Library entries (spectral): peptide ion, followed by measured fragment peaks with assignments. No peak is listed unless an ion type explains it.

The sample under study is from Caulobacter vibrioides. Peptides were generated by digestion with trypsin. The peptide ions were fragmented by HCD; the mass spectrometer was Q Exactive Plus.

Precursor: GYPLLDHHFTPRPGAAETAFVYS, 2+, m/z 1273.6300
211.145	12	int. PL
221.092	10	b(2)
269.115	10	y(2)
318.144	16	b(3)
403.234	11	a(4)
431.228	10	b(4)
439.257	58	int. PLLD
768.405	11	a(7)
796.404	59	b(7)
905.463	18	a(8)
930.459	18	b(17) 2+
933.459	32	b(8)
944.456	62	y(17) 2+
980.972	12	b(18) 2+
1016.515	13	b(19) 2+
1080.541	18	b(9)
1081.529	45	b(20)-NH3 2+
1090.042	90	b(20) 2+
1131.064	31	b(21)-NH3 2+
1139.568	90	b(21) 2+
1154.570	14	y(21)-H2O 2+
1163.585	93	y(21) 2+
1181.584	30	b(10)
1221.106	43	b(22) 2+
1264.630	65	prec-H2O 2+
1365.671	69	y(13)
1466.722	66	y(14)
1613.806	80	y(15)
1750.855	100	y(16)
1887.903	44	y(17)
2002.943	38	y(18)
Est. probability: 99%

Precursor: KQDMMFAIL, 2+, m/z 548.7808
84.045	3	immonium Q-NH3
84.082	5	immonium K-NH3
86.097	100	immonium L/I
120.081	16	immonium F
132.102	16	y(1)
245.187	4	y(2)
634.267	5	b(5)
781.334	10	b(6)
852.371	16	b(7)
Est. probability: 99%

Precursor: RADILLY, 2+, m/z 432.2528
86.097	100	immonium L/I
112.087	3	immonium R-NH3
136.076	30	immonium Y
182.081	39	y(1)
187.071	1	int. AD
295.164	5	y(2)
343.172	15	b(3)
456.256	23	b(4)
541.347	12	a(5)
552.309	1	b(5)-NH3
569.341	38	b(5)
654.430	13	a(6)
682.423	12	b(6)
Est. probability: 90%